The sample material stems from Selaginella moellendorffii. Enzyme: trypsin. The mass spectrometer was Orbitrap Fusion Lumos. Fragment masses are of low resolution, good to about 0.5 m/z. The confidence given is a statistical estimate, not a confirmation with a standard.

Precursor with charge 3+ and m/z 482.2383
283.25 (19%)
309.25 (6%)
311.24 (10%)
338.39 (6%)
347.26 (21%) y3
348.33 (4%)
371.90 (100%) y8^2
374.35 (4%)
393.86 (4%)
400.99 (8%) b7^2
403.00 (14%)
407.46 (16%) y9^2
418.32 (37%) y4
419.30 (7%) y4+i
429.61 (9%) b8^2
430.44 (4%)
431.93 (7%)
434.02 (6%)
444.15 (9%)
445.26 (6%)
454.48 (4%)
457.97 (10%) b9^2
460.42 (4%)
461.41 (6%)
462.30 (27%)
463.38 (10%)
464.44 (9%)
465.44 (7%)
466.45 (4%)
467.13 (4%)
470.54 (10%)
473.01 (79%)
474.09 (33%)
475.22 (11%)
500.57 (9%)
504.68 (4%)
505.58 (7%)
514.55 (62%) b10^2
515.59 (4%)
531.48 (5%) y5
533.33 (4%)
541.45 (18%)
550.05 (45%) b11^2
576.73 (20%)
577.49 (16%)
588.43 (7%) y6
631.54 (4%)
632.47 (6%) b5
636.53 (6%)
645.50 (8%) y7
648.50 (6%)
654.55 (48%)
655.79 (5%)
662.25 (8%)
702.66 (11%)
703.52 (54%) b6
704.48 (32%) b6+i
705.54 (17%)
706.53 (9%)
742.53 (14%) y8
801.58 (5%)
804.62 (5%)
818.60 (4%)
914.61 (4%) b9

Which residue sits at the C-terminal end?
Residue: arginine (R).

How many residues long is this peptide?
Number of residues: 14.

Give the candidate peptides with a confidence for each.
FM[+15.9949]HSIAPGGLAGDR (confidence 0.99)